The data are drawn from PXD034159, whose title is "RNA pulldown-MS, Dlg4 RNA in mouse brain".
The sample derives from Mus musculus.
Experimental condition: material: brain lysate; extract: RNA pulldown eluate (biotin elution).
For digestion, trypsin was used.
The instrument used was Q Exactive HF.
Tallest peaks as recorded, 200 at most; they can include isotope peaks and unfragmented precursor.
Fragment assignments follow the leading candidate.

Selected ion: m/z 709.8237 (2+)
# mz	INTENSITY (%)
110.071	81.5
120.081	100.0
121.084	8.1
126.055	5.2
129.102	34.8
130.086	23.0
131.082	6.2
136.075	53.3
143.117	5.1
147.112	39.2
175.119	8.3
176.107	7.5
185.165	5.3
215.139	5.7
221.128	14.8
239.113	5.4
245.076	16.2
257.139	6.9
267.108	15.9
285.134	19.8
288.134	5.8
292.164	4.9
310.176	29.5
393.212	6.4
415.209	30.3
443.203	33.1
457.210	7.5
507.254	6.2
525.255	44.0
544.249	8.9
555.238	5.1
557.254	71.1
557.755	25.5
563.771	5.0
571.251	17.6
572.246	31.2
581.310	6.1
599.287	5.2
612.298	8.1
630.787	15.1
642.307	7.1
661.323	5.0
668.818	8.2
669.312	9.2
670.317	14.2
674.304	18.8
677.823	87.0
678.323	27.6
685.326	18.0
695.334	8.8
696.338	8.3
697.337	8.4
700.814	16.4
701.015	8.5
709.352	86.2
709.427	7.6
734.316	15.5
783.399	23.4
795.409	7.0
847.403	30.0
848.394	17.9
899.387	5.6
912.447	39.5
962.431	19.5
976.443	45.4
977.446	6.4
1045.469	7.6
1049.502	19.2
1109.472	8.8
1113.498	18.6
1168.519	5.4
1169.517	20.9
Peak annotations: y1 (147.112); y2 (310.176); y3 (457.210); y4 (571.251); y5 (734.316); y6 (847.403); y7 (976.443); y8 (1113.498); y8^2 (557.254); y9^2 (630.787); y10^2 (674.304); b4 (443.203); b5 (572.246); b6 (685.326); b7 (848.394); b8 (962.431); b9 (1109.472); b9^2 (555.238); y1-H2O (129.102); y1-NH3 (130.086); y2-H2O (292.164); y3-CH4SO (393.212); y4-CH4SO (507.254); y5-CH4SO (670.317); y6-CH4SO (783.399); y7-CH4SO (912.447); y8-CH4SO (1049.502); y8-CH4SO^2 (525.255); y10-CH4SO^2 (642.307); b3-H2O (288.134); b9-CH4SO (1045.469); a2 (131.082); a4 (415.209); a5 (544.249); p-CH4SO^2 (677.823); p-H2O^2 (700.814); internal-HE-CO (239.113); internal-FH-CO (257.139); internal-HE (267.108); internal-FH (285.134); Imm-H (110.071); Imm-F (120.081); Imm-Y (136.075); Imm-F iso1 (121.084); y8^2 iso1 (557.755); p-CH4SO^2 iso1 (678.323); y7 iso1 (977.446)
Shortlist:
  ASFHELYNM[Oxidation]YK, probability 99%
Modified residues: oxidation on M9
Chemical formula: C65H91N15O19S
Calculated monoisotopic mass: 1417.6336 Da
Mass error: -0.6 ppm
Matched intensity: 81%
Backbone bonds with an ion: 10 of 10
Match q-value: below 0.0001
From protein: Unconventional myosin-VI (Myo6, Q64331)
Protein positions: 709-719